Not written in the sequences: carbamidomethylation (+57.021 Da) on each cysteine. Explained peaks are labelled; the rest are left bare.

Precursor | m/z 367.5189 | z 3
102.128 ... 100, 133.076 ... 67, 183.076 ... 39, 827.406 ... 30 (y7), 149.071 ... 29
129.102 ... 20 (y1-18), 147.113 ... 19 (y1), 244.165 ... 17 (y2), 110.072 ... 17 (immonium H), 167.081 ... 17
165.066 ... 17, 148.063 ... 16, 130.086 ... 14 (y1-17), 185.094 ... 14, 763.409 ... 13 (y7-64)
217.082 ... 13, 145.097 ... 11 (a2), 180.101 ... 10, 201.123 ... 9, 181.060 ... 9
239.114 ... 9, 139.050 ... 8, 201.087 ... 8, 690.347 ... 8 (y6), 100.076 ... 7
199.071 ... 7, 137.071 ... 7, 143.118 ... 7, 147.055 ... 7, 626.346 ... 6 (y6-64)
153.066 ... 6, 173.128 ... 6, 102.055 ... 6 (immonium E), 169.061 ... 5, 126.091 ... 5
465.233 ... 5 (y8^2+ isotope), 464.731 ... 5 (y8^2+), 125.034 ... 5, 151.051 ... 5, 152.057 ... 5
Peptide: ATTHEVM(ox)APK
Confidence: 85%
Alternative assignments: ATTHEIM(ox)GPK - 15%
Another sequence also explains some of the peaks.
Molecular formula: C46H77N13O16S
Mass error: +1.5 ppm
Bond coverage: 5 of 9

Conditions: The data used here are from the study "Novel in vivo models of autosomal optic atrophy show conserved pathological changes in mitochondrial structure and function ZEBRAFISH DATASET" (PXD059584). Source organism: Danio rerio. Sample details: material: larval heads. Peptides were generated by digestion with trypsin. Instrument for these spectra: Q Exactive. Charge deconvolution was applied to those fragments whose charge was readable.